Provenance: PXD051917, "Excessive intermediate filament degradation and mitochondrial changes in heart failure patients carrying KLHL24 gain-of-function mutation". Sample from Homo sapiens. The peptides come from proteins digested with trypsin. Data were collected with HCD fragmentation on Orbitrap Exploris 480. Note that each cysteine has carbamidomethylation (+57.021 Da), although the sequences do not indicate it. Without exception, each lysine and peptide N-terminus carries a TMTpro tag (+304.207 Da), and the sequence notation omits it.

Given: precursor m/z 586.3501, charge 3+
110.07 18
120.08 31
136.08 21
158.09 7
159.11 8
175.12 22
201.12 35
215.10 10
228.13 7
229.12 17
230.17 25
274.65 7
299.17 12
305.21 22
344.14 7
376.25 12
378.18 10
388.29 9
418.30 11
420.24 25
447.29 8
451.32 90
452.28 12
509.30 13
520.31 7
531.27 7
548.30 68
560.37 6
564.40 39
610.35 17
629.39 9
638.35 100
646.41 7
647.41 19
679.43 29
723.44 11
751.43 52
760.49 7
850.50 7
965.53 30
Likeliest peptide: FGEIVDIDIK, 0.99
Error: +1.0 ppm | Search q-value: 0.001 | Protein: Msx2-interacting protein (SPEN, Q96T58) | Residues: 461-470
Peak assignments:
- b3, 638.35
- y1, 451.32
- b4, 751.43
- y2, 564.40
- internal DI-28, 201.12
- F immonium, 120.08
- b6, 965.53
- y3, 679.43
- whole tag, 305.21
- a3, 610.35
- internal DI, 229.12
- b2, 509.30
- b1, 452.28
- a4, 723.44
- internal VD, 215.10
- internal DID, 344.14
- b5, 850.50